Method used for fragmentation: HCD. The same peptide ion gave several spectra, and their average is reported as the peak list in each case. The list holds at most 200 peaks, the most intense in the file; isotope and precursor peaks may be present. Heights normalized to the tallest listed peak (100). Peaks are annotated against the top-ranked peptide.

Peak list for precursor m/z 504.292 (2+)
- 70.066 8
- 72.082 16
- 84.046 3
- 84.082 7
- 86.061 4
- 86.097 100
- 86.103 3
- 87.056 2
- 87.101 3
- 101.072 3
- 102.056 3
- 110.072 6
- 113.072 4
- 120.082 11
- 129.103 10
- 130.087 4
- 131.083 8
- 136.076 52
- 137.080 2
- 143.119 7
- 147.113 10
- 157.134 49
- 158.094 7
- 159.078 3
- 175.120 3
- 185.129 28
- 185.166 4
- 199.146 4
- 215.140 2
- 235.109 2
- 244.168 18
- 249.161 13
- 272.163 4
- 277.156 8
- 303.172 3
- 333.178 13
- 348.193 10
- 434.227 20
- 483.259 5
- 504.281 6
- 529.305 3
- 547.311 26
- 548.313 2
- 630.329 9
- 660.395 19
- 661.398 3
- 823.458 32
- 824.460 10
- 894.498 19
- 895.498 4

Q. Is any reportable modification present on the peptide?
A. No modifications to list.

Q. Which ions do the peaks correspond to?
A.
- y(1), 147.11
- y(3), 333.18
- y(4), 434.23
- y(5), 547.31
- y(6), 660.40
- y(7), 823.46
- y(8), 894.50
- b(2), 185.13
- b(3), 348.19
- y(1)-H2O, 129.10
- y(1)-NH3, 130.09
- y(5)-H2O, 529.31
- a(2), 157.13
- int TG-CO, 131.08
- int TG, 159.08
- int LT, 215.14
- int AY, 235.11
- int YL-CO, 249.16
- int LTG, 272.16
- int YL, 277.16
- Imm-E-H2O, 84.05
- Imm-K-NH3, 84.08
- Imm-L/I, 86.10
- Imm-E, 102.06
- Imm-Y, 136.08
- Imm-L/I isotope, 87.10
- Imm-Y isotope, 137.08
- y(5) isotope, 548.31
- y(6) isotope, 661.40
- y(7) isotope, 824.46
- y(8) isotope, 895.50

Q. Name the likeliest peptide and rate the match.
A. LAYLLTGEK - 99%